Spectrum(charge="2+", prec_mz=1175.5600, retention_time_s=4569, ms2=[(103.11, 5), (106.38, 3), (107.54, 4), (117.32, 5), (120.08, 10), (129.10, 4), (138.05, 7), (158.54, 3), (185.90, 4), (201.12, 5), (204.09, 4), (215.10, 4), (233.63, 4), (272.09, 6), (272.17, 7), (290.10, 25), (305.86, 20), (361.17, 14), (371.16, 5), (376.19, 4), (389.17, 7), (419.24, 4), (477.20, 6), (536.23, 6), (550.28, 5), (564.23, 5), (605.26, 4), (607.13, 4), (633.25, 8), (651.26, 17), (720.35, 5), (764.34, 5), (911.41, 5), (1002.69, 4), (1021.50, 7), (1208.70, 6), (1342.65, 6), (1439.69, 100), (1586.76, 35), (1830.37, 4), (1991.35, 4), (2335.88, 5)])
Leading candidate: SSDVFDIFPGTYQTLEMFPR
Certainty: high, 99%
Modifications: none; Formula: C108H156N24O33S; Monoisotopic mass: 2349.0987 Da; Precursor error: +2.9 ppm; Backbone bonds with an ion: 11 of 19; Order not shown by the fragments: S1-D3, G10-Y12, Q13-E16, P19-R20
What each peak is:
ion	m/z
y(2)	272.17
y(3)	419.24
y(4)	550.28
y(8)	1021.50
y(11)	1342.65
y(12)	1439.69
y(12)++	720.35
y(13)	1586.76
b(3)	290.10
b(4)	389.17
b(5)	536.23
b(6)	651.26
b(7)	764.34
b(8)	911.41
b(3)-H2O	272.09
b(4)-H2O	371.16
b(6)-H2O	633.25
a(4)	361.17
internal DV	215.10
internal FDI	376.19
internal DVFD	477.20
Imm-F	120.08

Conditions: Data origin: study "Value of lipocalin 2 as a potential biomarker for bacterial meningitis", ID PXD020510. Sample source (organism): Homo sapiens. Recorded for this sample: material: cerebrospinal fluid. Proteolytic enzyme: trypsin. The experiment used Q Exactive HF as its mass spectrometer.